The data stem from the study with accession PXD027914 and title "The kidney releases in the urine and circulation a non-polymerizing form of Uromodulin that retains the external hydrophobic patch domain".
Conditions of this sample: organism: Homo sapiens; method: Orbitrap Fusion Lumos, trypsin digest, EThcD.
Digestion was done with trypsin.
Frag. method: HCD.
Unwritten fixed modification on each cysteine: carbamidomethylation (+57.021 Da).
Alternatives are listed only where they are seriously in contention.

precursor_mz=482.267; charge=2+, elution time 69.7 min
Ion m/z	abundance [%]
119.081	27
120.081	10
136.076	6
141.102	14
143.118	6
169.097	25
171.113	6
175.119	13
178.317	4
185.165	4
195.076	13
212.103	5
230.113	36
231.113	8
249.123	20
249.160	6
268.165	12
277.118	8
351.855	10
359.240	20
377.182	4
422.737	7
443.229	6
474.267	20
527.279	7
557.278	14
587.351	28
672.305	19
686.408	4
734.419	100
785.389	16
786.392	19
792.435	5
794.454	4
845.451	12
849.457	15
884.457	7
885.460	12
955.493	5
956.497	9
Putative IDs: {"TQFLDALR": "99%"}
Modifications: none
Formula: C43H70N12O13
Explained intensity: 45%
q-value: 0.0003
Neutral mass: 962.519 Da
Order taken from the database: T1-Q2, A6-L7
What each peak is:
ion	m/z
immonium F	120.081
y1	175.119
b2-18	212.103
b2	230.113
y3	359.240
b3	377.182
y7-18^2	422.737
y4	474.267
y5	587.351
y6	734.419
y7-17	845.451
Probably co-isolated: EFLPAVIDSAHSR [z=3] - b2 277.118, y5 557.278, y6 672.305, y7 785.389, y8 884.457, y9 955.493